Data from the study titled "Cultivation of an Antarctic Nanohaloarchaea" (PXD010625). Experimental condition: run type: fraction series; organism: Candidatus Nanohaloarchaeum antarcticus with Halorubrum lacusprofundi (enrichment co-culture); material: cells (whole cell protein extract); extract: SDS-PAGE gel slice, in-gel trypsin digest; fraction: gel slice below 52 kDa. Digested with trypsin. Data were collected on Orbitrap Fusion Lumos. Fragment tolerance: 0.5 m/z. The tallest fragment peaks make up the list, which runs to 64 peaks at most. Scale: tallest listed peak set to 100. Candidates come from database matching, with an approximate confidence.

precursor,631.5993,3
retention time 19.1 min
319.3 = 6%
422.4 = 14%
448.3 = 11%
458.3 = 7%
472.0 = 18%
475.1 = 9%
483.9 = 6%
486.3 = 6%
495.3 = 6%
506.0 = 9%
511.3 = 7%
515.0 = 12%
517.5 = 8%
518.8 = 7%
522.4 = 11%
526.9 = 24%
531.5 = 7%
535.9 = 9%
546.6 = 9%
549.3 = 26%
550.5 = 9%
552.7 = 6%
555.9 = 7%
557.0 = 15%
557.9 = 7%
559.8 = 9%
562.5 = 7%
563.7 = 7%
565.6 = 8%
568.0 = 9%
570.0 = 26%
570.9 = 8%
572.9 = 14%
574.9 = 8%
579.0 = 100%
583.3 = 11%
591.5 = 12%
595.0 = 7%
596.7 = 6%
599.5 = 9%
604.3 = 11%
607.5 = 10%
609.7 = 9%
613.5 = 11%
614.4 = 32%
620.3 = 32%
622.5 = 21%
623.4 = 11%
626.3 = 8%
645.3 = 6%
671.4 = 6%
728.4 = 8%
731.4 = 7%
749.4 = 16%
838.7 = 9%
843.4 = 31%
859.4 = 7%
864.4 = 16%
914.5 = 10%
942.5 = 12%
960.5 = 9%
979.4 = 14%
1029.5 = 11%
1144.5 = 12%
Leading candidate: AEREAGGGDADDEATEGSR
Est. probability: 0.99
Next best: none
Elemental formula: C71H113N25O36
Monoisotopic mass: 1891.7780 Da
Share of listed intensity explained: 35%
Bond coverage: 12 of 18
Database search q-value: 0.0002
Stretches of unproven order: A1-E4, A5-G6, G17-R19
Annotation:
* 614.4 = b6
* 620.3 = y6
* 843.4 = b9
* 549.3 = y5
* 749.4 = y7
* 864.4 = y8
* 572.9 = b12^2
* 979.4 = y9
* 422.4 = b9^2
* 1144.5 = b12
* 583.3 = y11^2
* 1029.5 = b11
* 448.3 = y4
* 914.5 = b10
* 728.4 = b8
* 731.4 = y7-H2O
* 671.4 = b7
* 486.3 = b4
* 319.3 = y3